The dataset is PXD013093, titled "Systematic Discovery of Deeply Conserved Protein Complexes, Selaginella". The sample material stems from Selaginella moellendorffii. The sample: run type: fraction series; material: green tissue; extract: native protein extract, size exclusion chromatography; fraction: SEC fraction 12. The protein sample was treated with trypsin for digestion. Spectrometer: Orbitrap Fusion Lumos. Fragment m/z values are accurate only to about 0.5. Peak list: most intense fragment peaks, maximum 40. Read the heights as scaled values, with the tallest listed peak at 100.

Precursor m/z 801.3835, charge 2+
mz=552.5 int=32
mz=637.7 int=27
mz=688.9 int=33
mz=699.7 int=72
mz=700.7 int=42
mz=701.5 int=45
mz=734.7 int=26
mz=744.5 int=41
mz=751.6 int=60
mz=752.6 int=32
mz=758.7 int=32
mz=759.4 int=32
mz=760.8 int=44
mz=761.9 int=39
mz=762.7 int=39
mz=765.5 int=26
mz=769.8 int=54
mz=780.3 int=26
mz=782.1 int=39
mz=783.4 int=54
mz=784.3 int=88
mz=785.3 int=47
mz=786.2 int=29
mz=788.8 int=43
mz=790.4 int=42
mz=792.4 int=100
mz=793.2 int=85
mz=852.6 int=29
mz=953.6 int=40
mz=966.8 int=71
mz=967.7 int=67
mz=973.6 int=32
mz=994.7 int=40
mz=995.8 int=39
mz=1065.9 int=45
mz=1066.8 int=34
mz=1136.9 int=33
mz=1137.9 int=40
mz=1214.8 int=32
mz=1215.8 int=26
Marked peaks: y4 (552.5) | y8 (966.8) | y9 +V (1065.9) | y10 +A (1136.9) | y12^2 +NM(+15.99) (699.7) | b7 (751.6) | b8 +T (852.6) | precursor-H2O^2 (792.4) | b7 isotope (752.6) | y9 isotope (1066.8)
Hits:
- GM(+15.99)NM(+15.99)AVDTVVEYLK (95%)
Modifications: oxidation on M2 and oxidation on M4; Chemical formula: C68H112N16O24S2; Monoisotopic mass: 1600.7477 Da; Precursor mass error: +3.0 ppm; Intensity explained: 29%; Neutral mass: 1600.752 Da